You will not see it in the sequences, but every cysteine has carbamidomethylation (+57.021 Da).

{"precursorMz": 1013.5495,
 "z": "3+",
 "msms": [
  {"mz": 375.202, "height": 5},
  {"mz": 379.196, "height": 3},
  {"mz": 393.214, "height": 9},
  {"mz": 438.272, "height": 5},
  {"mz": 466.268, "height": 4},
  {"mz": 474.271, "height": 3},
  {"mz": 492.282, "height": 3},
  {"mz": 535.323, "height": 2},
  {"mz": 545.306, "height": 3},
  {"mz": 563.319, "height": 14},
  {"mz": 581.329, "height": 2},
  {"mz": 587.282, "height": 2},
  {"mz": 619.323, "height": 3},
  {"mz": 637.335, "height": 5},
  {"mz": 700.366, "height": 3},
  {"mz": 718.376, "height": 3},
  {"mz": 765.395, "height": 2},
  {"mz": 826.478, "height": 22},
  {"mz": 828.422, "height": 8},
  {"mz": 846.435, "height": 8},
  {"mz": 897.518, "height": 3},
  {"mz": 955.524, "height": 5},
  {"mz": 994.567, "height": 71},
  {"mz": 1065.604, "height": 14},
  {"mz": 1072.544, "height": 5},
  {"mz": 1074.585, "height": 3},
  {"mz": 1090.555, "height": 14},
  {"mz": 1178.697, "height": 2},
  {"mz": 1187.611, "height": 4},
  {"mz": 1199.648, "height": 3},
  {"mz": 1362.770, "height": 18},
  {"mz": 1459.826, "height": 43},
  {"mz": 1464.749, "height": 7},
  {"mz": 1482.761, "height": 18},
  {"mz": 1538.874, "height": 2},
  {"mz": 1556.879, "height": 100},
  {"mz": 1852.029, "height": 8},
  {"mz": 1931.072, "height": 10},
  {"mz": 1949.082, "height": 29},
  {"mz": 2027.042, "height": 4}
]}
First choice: SYGTPVLQPFPPPTPPPSLAPAPTGPVISR [high]
PTMs: none | Theoretical neutral mass: 3037.6277 Da | Mass error: -0.3 ppm | Matched intensity: 93% | Bond coverage: 12 of 29 | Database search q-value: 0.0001 | Observed mass: 3037.627 Da | Order taken from the database: S1-L7, P9-F10, P12-T14, P17-S18, P23-R30
Assignments:
379.196  PPPS internal
393.214  PPPT internal
438.272  PVLQ internal
466.268  PPSLA internal
492.282  PPPSL internal
535.323  PVLQP internal
563.319  PPPSLA internal
581.329  y12-NH3^2+
587.282  b6-H2O
637.335  PFPPPT internal
700.366  b7-H2O
718.376  b7
826.478  y8
828.422  b8-H2O
846.435  b8
897.518  y9
994.567  y10
1065.604  y11
1072.544  b10-H2O
1090.555  b10
1178.697  y12
1187.611  b11
1362.770  y14
1459.826  y15
1464.749  b14-H2O
1482.761  b14
1538.874  y16-H2O
1556.879  y16
1852.029  y19
1931.072  y20-H2O
1949.082  y20

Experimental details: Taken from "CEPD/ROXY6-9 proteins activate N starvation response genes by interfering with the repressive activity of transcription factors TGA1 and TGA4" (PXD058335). The material is from Arabidopsis thaliana. Conditions of this sample: strain: Col-0; material: root; treatment: biotin 150 µM, 1 h; extract: streptavidin pull-down of biotinylated proteins. The peptides result from digestion with trypsin. MS used: Q Exactive HF. Note that fragments of known charge are reported as if singly charged.